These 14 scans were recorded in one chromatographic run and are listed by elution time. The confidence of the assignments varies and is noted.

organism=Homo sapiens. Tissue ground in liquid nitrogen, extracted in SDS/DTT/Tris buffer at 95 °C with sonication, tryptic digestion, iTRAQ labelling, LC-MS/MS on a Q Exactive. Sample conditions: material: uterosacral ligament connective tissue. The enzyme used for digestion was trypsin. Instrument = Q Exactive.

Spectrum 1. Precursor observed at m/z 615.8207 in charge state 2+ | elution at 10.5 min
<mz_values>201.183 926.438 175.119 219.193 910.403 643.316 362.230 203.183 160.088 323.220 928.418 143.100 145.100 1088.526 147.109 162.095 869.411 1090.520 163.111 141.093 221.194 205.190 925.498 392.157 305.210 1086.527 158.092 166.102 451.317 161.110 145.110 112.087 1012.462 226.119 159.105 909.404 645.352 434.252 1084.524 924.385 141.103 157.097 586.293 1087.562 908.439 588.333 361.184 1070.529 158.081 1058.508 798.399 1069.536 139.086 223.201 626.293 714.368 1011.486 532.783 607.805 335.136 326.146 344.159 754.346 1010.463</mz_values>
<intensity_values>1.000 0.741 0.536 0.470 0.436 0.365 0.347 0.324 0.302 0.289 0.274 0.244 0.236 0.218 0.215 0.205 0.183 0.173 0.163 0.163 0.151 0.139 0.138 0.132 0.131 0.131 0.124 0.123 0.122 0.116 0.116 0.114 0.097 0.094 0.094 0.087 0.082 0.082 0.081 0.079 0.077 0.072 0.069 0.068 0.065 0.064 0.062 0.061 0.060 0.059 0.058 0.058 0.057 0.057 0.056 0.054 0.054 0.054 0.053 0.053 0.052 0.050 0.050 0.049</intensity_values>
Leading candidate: (itraq8)-GPEGPQGQ(deam)R (95%)
Modified residues: an iTRAQ 8-plex tag on the N-terminus and deamidation on Q8; Molecular formula: C44[13C]7H83N16[15N]O18; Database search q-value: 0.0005; Observed mass: 1229.627 Da
Identified fragments:
- y1 +R, 175.119
- y3 +GQ(deam), 361.184
- y5 +PQ, 586.293
- y6 +G, 643.316
- y8 +PE, 869.411
- b1 +(itraq8)-G, 362.230
- b3 +PE, 588.333
- b4 +G, 645.352
- y1-NH3, 158.092
- y3-NH3, 344.159
- y6-NH3, 626.293
- y7-H2O, 754.346
- immonium R-NH3, 112.087

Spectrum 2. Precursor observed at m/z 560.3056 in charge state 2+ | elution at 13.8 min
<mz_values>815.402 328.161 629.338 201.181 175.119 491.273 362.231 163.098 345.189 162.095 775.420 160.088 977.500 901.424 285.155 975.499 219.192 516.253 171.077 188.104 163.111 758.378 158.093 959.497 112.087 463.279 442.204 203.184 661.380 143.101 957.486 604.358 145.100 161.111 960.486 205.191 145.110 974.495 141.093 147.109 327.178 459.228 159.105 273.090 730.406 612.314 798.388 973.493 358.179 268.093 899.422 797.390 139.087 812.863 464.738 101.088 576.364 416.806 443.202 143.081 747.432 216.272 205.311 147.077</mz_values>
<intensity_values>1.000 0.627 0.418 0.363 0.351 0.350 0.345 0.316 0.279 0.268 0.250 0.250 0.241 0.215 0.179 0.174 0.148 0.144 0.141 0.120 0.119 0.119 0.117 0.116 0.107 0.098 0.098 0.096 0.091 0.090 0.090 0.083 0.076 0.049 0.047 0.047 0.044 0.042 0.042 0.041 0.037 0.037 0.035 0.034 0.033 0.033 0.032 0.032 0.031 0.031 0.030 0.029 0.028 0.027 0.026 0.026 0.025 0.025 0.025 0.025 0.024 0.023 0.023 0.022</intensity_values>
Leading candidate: (itraq8)-GEIGNP(ox)GR (75%)
Observed mass: 1118.597 Da
Identified fragments:
- y1 +R, 175.119
- y3 +P(ox)G, 345.189
- y4 +N, 459.228
- y5 +G, 516.253
- y6 +I, 629.338
- y7 +E, 758.378
- b1 +(itraq8)-G, 362.231
- b2 +E, 491.273
- b3 +I, 604.358
- b4 +G, 661.380
- b5 +N, 775.420
- y1-NH3, 158.093
- y3-H2O, 327.178
- y3-NH3, 328.161
- y4-NH3, 442.204
- y6-NH3, 612.314
- a2, 463.279
- a3, 576.364
- a5, 747.432
- internal P(ox)G-CO, 143.081
- internal P(ox)G, 171.077
- internal IGN, 285.155
- immonium R-NH3, 112.087

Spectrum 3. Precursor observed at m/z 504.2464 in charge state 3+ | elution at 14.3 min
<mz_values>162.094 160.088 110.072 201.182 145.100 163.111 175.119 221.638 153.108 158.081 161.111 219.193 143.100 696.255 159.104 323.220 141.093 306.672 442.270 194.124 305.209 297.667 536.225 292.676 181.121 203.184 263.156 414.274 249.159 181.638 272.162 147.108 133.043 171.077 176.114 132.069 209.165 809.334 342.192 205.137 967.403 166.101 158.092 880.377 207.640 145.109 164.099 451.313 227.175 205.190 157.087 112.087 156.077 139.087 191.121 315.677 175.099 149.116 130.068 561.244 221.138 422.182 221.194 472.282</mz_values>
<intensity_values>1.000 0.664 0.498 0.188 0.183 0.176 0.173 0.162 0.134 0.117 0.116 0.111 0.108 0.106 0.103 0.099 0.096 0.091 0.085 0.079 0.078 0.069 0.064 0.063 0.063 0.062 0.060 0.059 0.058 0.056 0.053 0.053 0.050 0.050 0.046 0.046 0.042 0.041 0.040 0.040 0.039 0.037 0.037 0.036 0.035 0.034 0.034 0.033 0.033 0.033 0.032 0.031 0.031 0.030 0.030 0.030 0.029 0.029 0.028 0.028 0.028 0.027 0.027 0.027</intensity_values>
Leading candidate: (itraq8)-HTSALC(cam)NSC(cam)R with an M+1 precursor (99%)
Modified residues: an iTRAQ 8-plex tag on the N-terminus, carbamidomethylation on C6 and carbamidomethylation on C9; Molecular formula: C52[13C]7H100N21[15N]O20S2; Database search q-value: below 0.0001; Observed mass: 1509.717 Da (M+1 peak)
Identified fragments:
- y1 +R, 175.119
- y3 +SC(cam), 422.182
- y4 +N, 536.225
- y5 +C(cam), 696.255
- y6 +L, 809.334
- y7 +A, 880.377
- y8 +S, 967.403
- b1 +(itraq8)-H, 442.270
- b1^2+, 221.638
- b2^2+ +T, 272.162
- b3^2+ +S, 315.677
- y1-NH3, 158.092
- b2-H2O^2+, 263.156
- b3-H2O^2+, 306.672
- b4-H2O^2+, 342.192
- a1, 414.274
- immonium H, 110.072
- immonium R-NH3, 112.087
- immonium C(cam), 133.043
- cleaved tag, 305.209

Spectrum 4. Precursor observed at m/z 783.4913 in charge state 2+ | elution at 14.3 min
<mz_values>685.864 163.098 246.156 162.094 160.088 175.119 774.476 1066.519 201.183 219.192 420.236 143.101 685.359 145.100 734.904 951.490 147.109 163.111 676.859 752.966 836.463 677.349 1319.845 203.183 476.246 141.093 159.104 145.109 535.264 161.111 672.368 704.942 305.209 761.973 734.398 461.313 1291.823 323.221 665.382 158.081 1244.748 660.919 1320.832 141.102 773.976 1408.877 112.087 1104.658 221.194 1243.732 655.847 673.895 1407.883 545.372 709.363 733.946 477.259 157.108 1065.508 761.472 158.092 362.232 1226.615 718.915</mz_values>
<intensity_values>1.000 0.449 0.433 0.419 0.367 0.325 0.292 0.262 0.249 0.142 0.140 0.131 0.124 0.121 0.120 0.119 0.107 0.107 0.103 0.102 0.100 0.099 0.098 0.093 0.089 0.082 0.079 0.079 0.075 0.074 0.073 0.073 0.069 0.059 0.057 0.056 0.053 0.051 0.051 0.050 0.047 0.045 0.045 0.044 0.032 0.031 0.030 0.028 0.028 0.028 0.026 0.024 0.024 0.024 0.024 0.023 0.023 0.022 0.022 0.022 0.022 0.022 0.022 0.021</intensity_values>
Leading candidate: (itraq8)-RK(itraq8)PVTEAR with an M+1 precursor (98%)
Modified residues: an iTRAQ 8-plex tag on the N-terminus and an iTRAQ 8-plex tag on K2; Molecular formula: C54[13C]14H121N21[15N]2O18; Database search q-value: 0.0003; Observed mass: 1564.968 Da (M+1 peak)
Identified fragments:
- y1 +R, 175.119
- y2 +A, 246.156
- y4 +TE, 476.246
- y6 +PV, 672.368
- y7 +K(itraq8), 1104.658
- b1 +(itraq8)-R, 461.313
- b4^2+ +K(itraq8)PV, 545.372
- y1-H2O, 157.108
- y1-NH3, 158.092
- precursor-H2O^2+, 773.976
- precursor-NH3^2+, 774.476
- immonium R-NH3, 112.087
- cleaved tag, 305.209

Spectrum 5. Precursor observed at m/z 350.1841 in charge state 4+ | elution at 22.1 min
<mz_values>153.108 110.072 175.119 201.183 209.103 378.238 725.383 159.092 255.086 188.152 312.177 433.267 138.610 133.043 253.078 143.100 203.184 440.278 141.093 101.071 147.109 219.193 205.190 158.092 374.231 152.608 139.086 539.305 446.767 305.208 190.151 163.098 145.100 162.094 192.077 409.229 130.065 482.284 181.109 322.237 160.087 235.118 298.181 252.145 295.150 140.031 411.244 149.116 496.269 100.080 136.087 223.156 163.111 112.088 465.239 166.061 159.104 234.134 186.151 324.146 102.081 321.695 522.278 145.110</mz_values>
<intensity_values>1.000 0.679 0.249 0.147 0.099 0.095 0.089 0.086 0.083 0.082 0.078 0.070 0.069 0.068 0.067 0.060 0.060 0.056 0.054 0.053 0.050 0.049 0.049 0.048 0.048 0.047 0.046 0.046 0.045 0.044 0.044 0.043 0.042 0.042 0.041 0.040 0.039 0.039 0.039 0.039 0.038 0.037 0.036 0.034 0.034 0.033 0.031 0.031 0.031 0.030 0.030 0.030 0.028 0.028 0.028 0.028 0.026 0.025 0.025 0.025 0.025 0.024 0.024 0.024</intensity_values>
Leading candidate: (itraq8)-C(cam)AHWQVHR (99%)
Modified residues: an iTRAQ 8-plex tag on the N-terminus and carbamidomethylation on C1; Molecular formula: C54[13C]7H92N21[15N]O14S; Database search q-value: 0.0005; Observed mass: 1396.707 Da; Peptide ends: one end was not made by the enzyme
Identified fragments:
- y1 +R, 175.119
- y2 +H, 312.177
- y3 +V, 411.244
- y4 +Q, 539.305
- y5 +W, 725.383
- b1 +(itraq8)-C(cam), 465.239
- y1-NH3, 158.092
- y2-NH3, 295.150
- y4-NH3, 522.278
- immonium Q, 101.071
- immonium H, 110.072
- immonium R-NH3, 112.088
- immonium C(cam), 133.043
- immonium W, 159.092

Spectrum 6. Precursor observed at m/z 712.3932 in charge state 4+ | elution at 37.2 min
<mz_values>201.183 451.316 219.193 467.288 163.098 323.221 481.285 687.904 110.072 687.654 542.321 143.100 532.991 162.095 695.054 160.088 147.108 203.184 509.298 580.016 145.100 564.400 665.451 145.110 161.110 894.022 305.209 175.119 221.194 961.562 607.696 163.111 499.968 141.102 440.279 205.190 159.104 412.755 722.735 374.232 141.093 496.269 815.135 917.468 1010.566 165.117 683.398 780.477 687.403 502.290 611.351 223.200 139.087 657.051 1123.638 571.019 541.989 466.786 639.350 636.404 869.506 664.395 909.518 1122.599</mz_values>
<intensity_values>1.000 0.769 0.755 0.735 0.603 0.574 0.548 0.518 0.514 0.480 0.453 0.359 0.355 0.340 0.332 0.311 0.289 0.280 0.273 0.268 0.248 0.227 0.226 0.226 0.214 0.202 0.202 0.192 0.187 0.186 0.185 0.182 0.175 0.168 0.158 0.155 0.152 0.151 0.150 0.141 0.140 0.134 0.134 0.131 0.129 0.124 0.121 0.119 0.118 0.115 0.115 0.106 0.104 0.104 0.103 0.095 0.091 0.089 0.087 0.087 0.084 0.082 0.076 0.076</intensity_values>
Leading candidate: (itraq8)-FRNMRSQHPYVLTEDTLK(itraq8) with an M+3 precursor (85%)
Modified residues: an iTRAQ 8-plex tag on the N-terminus and an iTRAQ 8-plex tag on K18; Molecular formula: C112[13C]14H203N35[15N]2O35S; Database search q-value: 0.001; Observed mass: 2845.544 Da (M+3 peak)
Identified fragments:
- y1 +K(itraq8), 451.316
- y2 +L, 564.400
- y3 +T, 665.451
- y4 +D, 780.477
- y5 +E, 909.518
- y6 +T, 1010.566
- y7 +L, 1123.638
- immonium H, 110.072
- cleaved tag, 305.209

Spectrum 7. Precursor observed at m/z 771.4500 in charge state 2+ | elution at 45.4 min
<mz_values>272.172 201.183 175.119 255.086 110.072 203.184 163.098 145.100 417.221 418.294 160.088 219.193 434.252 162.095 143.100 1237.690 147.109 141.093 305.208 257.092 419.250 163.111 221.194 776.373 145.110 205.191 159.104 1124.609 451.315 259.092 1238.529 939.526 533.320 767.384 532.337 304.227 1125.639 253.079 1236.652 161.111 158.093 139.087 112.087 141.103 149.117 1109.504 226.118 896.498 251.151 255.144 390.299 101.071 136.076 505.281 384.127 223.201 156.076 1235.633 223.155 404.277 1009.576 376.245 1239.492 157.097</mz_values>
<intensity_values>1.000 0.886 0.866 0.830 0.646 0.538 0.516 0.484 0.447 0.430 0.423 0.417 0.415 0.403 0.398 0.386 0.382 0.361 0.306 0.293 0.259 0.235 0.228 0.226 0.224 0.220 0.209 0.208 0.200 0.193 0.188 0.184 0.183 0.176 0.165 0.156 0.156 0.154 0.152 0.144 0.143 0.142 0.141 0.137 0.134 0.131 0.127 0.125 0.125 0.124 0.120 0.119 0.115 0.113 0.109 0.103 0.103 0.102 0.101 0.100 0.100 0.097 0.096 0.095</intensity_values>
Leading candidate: (itraq8)-IGGAPPEILQSR (55%)
Observed mass: 1540.885 Da
Identified fragments:
- y1 +R, 175.119
- y8, 939.526
- y11 +GGA, 1124.609
- b1 +(itraq8)-I, 418.294
- b3 +GG, 532.337
- y1-NH3, 158.093
- a1, 390.299
- immonium Q, 101.071
- immonium R-NH3, 112.087

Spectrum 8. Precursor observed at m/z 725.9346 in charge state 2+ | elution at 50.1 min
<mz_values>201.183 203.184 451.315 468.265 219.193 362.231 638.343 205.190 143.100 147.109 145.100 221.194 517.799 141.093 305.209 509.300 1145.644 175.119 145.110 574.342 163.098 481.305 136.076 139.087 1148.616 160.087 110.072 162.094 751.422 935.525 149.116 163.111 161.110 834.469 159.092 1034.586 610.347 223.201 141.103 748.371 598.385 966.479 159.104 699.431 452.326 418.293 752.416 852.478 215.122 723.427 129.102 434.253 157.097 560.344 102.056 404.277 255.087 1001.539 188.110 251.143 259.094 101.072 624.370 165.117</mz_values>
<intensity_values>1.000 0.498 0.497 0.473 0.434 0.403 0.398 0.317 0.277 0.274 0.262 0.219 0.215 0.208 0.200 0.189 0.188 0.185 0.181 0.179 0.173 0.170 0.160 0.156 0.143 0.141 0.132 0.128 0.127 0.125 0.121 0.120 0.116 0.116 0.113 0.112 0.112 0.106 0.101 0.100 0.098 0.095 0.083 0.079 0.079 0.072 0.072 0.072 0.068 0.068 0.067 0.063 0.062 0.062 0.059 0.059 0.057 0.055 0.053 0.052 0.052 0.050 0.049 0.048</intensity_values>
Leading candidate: (itraq8)-GFELTFK(itraq8) with an M+1 precursor (99%)
Modified residues: an iTRAQ 8-plex tag on the N-terminus and an iTRAQ 8-plex tag on K7; Molecular formula: C55[13C]14H108N14[15N]2O17; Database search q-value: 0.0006; Observed mass: 1449.855 Da (M+1 peak)
Identified fragments:
- y1 +K(itraq8), 451.315
- y2 +F, 598.385
- y3 +T, 699.431
- b1 +(itraq8)-G, 362.231
- b2 +F, 509.300
- b3 +E, 638.343
- b4 +L, 751.422
- b5 +T, 852.478
- b5-H2O, 834.469
- a2, 481.305
- a3, 610.347
- a4, 723.427
- immonium E, 102.056
- cleaved tag, 305.209

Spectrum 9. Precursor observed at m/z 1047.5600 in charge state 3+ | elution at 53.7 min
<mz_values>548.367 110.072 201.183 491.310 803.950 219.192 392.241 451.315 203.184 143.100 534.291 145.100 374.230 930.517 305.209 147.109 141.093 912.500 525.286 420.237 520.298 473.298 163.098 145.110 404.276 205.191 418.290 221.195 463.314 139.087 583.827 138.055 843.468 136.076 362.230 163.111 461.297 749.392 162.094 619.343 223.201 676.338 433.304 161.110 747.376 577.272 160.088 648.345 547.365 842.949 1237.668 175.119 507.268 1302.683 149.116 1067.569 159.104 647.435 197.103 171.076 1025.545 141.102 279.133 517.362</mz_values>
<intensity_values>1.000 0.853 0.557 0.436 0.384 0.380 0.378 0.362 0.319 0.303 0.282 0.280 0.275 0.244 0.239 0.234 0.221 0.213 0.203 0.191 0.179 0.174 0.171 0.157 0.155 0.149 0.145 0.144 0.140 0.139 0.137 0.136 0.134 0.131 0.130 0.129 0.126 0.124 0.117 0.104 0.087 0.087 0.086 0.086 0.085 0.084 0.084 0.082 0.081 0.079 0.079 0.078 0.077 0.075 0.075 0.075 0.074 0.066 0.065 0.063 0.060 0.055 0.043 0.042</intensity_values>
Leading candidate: (itraq8)-SVPPSASHVAPTETFTYEWTVPK(itraq8) with an M+1 precursor (90%)
Modified residues: an iTRAQ 8-plex tag on the N-terminus and an iTRAQ 8-plex tag on K23; Molecular formula: C131[13C]14H219N33[15N]2O42; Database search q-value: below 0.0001; Observed mass: 3139.658 Da (M+1 peak)
Identified fragments:
- y1 +K(itraq8), 451.315
- y2 +P, 548.367
- y3 +V, 647.435
- b1 +(itraq8)-S, 392.241
- b2 +V, 491.310
- b7, 930.517
- b8 +H, 1067.569
- b8^2+, 534.291
- b9^2+ +V, 583.827
- b10 +A, 1237.668
- b10^2+, 619.343
- y1-H2O, 433.304
- b2-H2O, 473.298
- b7-H2O, 912.500
- b8-H2O^2+, 525.286
- a2, 463.314
- internal PPSASH, 577.272
- immonium H, 110.072
- immonium Y, 136.076
- cleaved tag, 305.209

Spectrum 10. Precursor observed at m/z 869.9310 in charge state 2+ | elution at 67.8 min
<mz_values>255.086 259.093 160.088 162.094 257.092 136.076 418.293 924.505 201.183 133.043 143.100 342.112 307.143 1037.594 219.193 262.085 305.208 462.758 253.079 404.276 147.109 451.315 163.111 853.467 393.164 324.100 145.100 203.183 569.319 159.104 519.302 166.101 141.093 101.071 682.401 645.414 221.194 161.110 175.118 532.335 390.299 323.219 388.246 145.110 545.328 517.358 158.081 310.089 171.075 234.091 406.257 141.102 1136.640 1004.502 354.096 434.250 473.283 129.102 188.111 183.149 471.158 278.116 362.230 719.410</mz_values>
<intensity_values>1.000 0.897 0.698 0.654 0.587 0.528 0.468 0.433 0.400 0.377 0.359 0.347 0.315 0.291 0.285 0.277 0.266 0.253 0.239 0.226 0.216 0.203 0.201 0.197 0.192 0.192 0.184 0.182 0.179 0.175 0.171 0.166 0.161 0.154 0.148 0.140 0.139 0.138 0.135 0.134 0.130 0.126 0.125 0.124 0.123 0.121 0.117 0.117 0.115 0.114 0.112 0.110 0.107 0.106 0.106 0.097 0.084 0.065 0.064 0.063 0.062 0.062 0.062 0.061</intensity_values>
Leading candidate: (itraq8)-TYLGNALVC(cam)TC(cam)Y (90%)
Modified residues: an iTRAQ 8-plex tag on the N-terminus, carbamidomethylation on C9 and carbamidomethylation on C11; Molecular formula: C69[13C]7H119N18[15N]O23S2; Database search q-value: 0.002; Observed mass: 1737.847 Da; Peptide ends: one end was not made by the enzyme
Identified fragments:
- y2 +C(cam)Y, 342.112
- b1 +(itraq8)-T, 406.257
- b2 +Y, 569.319
- b3 +L, 682.401
- b5 +GN, 853.467
- b6 +A, 924.505
- b7 +L, 1037.594
- b8 +V, 1136.640
- y2-H2O, 324.100
- immonium C(cam), 133.043
- immonium Y, 136.076
- cleaved tag, 305.208

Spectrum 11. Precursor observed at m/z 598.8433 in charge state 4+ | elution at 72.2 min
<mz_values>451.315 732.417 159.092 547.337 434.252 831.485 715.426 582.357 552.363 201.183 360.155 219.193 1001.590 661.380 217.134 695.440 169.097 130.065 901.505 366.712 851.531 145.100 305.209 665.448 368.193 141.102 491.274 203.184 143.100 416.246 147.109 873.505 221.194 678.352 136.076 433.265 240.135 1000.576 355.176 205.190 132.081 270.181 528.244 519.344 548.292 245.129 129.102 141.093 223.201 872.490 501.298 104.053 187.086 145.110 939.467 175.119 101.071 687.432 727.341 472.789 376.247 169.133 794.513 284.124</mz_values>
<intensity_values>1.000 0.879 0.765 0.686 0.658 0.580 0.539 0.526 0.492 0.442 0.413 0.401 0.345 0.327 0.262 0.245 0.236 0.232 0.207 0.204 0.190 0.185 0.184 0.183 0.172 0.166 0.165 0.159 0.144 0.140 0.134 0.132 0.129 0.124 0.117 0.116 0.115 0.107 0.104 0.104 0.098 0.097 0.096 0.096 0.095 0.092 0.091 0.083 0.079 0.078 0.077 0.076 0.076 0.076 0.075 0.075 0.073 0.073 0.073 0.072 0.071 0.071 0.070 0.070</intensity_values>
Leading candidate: (itraq8)-EIPAWVPFDPAAQITK(itraq8) with an M+1 precursor (98%)
Modified residues: an iTRAQ 8-plex tag on the N-terminus and an iTRAQ 8-plex tag on K16; Molecular formula: C99[13C]14H175N25[15N]2O29; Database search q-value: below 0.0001; Observed mass: 2391.344 Da (M+1 peak)
Identified fragments:
- y1 +K(itraq8), 451.315
- y2 +T, 552.363
- y3 +I, 665.448
- b1 +(itraq8)-E, 434.252
- b2 +I, 547.337
- b4 +PA, 715.426
- b5 +W, 901.505
- b6 +V, 1000.576
- a2, 519.344
- a4, 687.432
- a5, 873.505
- internal PAA, 240.135
- internal DPA, 284.124
- internal PAW, 355.176
- internal PFD, 360.155
- internal PAAQ, 368.193
- internal PFDPA, 528.244
- immonium Q, 101.071
- immonium W, 159.092
- cleaved tag, 305.209

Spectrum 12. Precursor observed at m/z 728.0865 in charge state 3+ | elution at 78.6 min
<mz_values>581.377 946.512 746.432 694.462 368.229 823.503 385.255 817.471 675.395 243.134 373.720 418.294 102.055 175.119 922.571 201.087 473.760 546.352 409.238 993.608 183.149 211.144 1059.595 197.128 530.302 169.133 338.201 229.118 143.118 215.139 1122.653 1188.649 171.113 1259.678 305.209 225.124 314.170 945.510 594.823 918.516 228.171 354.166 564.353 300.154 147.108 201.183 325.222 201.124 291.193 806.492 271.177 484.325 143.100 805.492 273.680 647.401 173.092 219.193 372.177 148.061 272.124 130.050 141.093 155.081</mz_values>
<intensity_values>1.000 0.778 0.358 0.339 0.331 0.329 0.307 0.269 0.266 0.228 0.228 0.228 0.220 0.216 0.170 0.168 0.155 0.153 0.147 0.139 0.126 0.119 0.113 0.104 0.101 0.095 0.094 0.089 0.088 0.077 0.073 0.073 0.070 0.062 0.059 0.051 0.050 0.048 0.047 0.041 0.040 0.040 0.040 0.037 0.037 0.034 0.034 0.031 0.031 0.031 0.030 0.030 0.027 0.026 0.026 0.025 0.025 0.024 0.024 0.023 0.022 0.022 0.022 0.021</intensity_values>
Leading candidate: (itraq8)-LQEAAELEAVELPVPIR with an M+1 precursor (99%)
Modified residues: an iTRAQ 8-plex tag on the N-terminus; Molecular formula: C91[13C]7H165N24[15N]O30; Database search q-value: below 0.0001; Observed mass: 2181.238 Da (M+1 peak)
Identified fragments:
- y1 +R, 175.119
- y3 +PI, 385.255
- y4 +V, 484.325
- y5 +P, 581.377
- y5^2+, 291.193
- y6 +L, 694.462
- y7 +E, 823.503
- y8 +V, 922.571
- y9 +A, 993.608
- y10 +E, 1122.653
- b1 +(itraq8)-L, 418.294
- b2 +Q, 546.352
- b3 +E, 675.395
- b4 +A, 746.432
- b5 +A, 817.471
- b6 +E, 946.512
- b7 +L, 1059.595
- b8 +E, 1188.649
- b9 +A, 1259.678
- y2-NH3, 271.177
- y3-NH3, 368.229
- y5-NH3, 564.353
- y7-H2O, 805.492
- a3, 647.401
- a6, 918.516
- internal AV-CO, 143.118
- internal PV-CO, 169.133
- internal AV, 171.113
- internal EA-CO, 173.092
- internal LP-CO, 183.149
- internal PV, 197.128
- internal EA, 201.087
- internal VE-CO, 201.124
- internal LP, 211.144
- internal EL-CO, 215.139
- internal EL-H2O, 225.124
- internal VE, 229.118
- internal EL, 243.134
- internal EAA, 272.124
- internal EAV, 300.154
- internal AEL, 314.170
- internal ELE-H2O, 354.166
- internal ELE, 372.177
- immonium E, 102.055
- y7-H2O 13C, 806.492

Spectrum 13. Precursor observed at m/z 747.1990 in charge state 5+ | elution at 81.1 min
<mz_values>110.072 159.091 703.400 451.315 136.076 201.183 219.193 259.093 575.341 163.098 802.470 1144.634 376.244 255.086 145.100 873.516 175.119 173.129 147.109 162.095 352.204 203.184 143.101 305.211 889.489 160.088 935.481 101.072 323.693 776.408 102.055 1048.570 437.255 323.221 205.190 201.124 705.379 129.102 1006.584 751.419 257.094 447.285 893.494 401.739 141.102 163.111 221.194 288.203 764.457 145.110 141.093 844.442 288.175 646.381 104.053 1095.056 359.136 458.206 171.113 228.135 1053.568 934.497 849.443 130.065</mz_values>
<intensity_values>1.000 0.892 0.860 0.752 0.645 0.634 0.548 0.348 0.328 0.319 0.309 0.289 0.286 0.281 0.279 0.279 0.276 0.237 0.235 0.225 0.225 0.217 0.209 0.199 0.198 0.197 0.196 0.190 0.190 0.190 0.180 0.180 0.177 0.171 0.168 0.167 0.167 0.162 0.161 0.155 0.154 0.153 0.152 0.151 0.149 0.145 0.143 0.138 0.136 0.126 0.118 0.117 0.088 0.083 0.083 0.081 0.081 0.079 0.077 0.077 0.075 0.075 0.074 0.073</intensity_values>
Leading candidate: (itraq8)-AAQAGVAVGDWVLSIDGEN(deam)AGSLTHIEAQNK(itraq8) with an M+1 precursor (60%); or (itraq8)-AAQAGVAVGDWVLSIDGENAGSLTHIEAQNK(itraq8) with an M+2 precursor (30%)
Observed mass: 3730.959 Da (M+1 peak)
Identified fragments for the leading candidate:
- y1 +K(itraq8), 451.315
- y4 +AQN, 764.457
- y5 +E, 893.494
- y6 +I, 1006.584
- y11^2+, 751.419
- y13^2+ +N(deam)A, 844.442
- y18^2+, 1095.056
- b1 +(itraq8)-A, 376.244
- b2 +A, 447.285
- b3 +Q, 575.341
- b4 +A, 646.381
- b5 +G, 703.400
- b6 +V, 802.470
- b7 +A, 873.516
- b10 +VGD, 1144.634
- internal AGV, 228.135
- internal GDW, 359.136
- internal VGDW, 458.206
- immonium Q, 101.072
- immonium E, 102.055
- immonium H, 110.072
- immonium W, 159.091
- cleaved tag, 305.211

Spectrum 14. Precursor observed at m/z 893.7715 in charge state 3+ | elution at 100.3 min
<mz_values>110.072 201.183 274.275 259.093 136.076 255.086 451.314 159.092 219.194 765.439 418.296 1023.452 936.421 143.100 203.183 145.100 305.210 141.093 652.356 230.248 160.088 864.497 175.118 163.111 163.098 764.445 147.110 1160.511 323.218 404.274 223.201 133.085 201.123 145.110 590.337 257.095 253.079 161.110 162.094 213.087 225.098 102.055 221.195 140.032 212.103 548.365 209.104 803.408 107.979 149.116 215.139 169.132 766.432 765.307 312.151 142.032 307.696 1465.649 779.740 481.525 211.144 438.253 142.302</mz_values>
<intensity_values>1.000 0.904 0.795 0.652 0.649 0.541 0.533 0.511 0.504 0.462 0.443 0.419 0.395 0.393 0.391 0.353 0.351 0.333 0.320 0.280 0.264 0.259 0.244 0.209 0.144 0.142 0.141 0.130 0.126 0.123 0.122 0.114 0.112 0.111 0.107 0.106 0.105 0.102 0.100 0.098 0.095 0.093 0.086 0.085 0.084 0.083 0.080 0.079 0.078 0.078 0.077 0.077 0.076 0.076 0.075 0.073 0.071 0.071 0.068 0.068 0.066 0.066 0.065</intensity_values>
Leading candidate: (itraq8)-FAELVYTGFWHSPEC(cam)EFVR with an M+1 precursor (90%)
Modified residues: an iTRAQ 8-plex tag on the N-terminus and carbamidomethylation on C15; Molecular formula: C119[13C]7H176N29[15N]O33S; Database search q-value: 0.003; Observed mass: 2678.293 Da (M+1 peak)
Identified fragments:
- y1 +R, 175.118
- y7, 936.421
- y8 +S, 1023.452
- y9 +H, 1160.511
- b3 +(itraq8)-FAE, 652.356
- b4 +L, 765.439
- immonium E, 102.055
- immonium H, 110.072
- immonium Y, 136.076
- immonium W, 159.092
- cleaved tag, 305.210